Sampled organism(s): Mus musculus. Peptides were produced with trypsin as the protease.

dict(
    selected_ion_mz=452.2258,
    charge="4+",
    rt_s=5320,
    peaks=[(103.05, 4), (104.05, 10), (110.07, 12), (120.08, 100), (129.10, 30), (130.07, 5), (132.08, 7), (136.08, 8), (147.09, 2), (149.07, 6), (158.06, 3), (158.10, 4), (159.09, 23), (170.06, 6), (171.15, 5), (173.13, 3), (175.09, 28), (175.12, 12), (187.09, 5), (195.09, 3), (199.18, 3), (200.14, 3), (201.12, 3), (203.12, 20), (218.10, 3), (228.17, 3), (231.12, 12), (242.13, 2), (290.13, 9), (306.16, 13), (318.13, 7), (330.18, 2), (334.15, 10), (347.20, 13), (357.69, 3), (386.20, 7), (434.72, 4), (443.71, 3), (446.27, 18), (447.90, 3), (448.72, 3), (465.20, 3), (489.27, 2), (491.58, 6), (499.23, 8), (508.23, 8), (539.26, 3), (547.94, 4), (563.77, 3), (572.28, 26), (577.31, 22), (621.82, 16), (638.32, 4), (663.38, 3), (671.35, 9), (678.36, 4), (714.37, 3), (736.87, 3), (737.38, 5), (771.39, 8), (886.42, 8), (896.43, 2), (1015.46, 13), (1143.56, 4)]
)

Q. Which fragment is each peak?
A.
* 175.12 = y1 +R
* 347.20 = y3 +TA
* 446.27 = y4 +V
* 577.31 = y5 +M
* 714.37 = y6 +H
* 357.69 = y6²⁺
* 771.39 = y7 +G
* 386.20 = y7²⁺
* 886.42 = y8 +D
* 443.71 = y8²⁺
* 1015.46 = y9 +E
* 508.23 = y9²⁺
* 1143.56 = y10 +K
* 572.28 = y10²⁺
* 621.82 = y11²⁺ +V
* 671.35 = y12²⁺ +V
* 447.90 = y12³⁺
* 736.87 = y13²⁺ +M
* 491.58 = y13³⁺
* 334.15 = b2 +FW
* 465.20 = b3 +M
* 499.23 = y9-H2O²⁺
* 563.77 = y10-NH3²⁺
* 306.16 = a2
* 173.13 = VT-CO internal
* 195.09 = GH internal
* 201.12 = VT internal
* 203.12 = MV-CO internal
* 228.17 = VK internal
* 231.12 = MV internal
* 290.13 = WM-CO internal
* 318.13 = WM internal
* 330.18 = MVV internal
* 104.05 = M immonium
* 110.07 = H immonium
* 120.08 = F immonium
* 159.09 = W immonium

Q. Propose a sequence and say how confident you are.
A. FWMVVKEDGHMVTAR
Estimated confidence: 99%

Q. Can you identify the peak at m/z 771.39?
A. Peak at m/z 771.39, assigned y7: the last 7 residues (GHMVTAR), charge 1+.

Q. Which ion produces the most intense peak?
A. The peak at m/z 120.08 is assigned to F immonium, which represents the immonium ion of phenylalanine.